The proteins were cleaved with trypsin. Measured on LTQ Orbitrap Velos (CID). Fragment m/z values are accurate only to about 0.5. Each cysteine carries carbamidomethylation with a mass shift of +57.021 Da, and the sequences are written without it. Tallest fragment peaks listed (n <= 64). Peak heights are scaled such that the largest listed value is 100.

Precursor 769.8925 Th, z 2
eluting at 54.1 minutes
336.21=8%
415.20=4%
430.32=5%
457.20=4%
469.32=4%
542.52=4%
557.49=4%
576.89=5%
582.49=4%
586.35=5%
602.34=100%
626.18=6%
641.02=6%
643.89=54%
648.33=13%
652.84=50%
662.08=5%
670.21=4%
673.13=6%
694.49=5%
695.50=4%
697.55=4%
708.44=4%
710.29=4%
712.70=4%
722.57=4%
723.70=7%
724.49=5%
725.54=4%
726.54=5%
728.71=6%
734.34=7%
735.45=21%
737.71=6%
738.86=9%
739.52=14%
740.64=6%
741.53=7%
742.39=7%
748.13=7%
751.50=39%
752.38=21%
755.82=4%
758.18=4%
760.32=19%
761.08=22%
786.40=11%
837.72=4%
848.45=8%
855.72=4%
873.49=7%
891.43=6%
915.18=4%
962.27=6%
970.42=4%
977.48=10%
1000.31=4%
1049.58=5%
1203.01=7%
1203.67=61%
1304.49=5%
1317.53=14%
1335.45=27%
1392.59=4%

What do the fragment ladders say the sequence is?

A neutral mass of 1537.770 Da follows from the precursor at m/z 769.8925 with charge 2+.

y ladder (C-terminus first), start = water + proton (19.018):
y ion 430.32: +411.30 = a gap, left open
y ion 648.33: +218.01 = tentatively A + F, or A + M(+15.99), or M + S, order unknown
y ion 735.45: +87.12 = S
y ion 848.45: +113.00 = L/I
y ion 977.48: +129.03 = E
y ion 1203.67: +226.19 = tentatively E + P, or L/I + L/I, order unknown
Remaining mass between the last y ion and MH+: 335.11 = a gap, left open

The b series goes from the N-terminus, and its starting value is a proton (1.007):
b ion 336.21: +335.20 = a gap, left open
b ion 891.43: +555.22 = a gap, left open
b ion 962.27: +70.84 = A
b ion 1335.45: +373.18 = a gap, left open
b ion 1392.59: +57.14 = G
MH+ - H2O - last b ion: 128.18 = K/Q

Across the two ladders, b 962.27 to the complement of y 430.32: 147.20 = perhaps F, or M(+15.99)
Across the two ladders, b 1335.45 to the complement of y 430.32: 225.98 = tentatively E + P, or L/I + L/I, order unknown

That gives (335.20 Da)(226.19 Da)ELSA(147.20 Da)(225.98 Da)G(K/Q); these steps do not settle the rest. Leu and Ile weigh the same, so both are written L.

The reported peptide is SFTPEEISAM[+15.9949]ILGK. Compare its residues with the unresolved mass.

The gap of 335.20 is SFT, calculated 335.148.
The gap of 226.19 is PE, calculated 226.095.
The gap of 147.20 is M[+15.9949], calculated 147.035.
The gap of 225.98 is IL, calculated 226.168.
Whole peptide: calculated 1537.770 Da, measured 1537.770.

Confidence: firm, 99%
Interpreted peaks: y4 = 430.32; y6 = 648.33; y7 = 735.45; y8 = 848.45; y9 = 977.48; y11 = 1203.67; y11++ = 602.34; y12++ = 652.84; y13++ = 726.54; b3 = 336.21; b8 = 891.43; b9 = 962.27; b12 = 1335.45; b13 = 1392.59; y12-H2O++ = 643.89; b4-H2O = 415.20; b6-H2O = 673.13; b7-H2O = 786.40; b8-H2O = 873.49; b12-H2O = 1317.53; prec-H2O++ = 761.08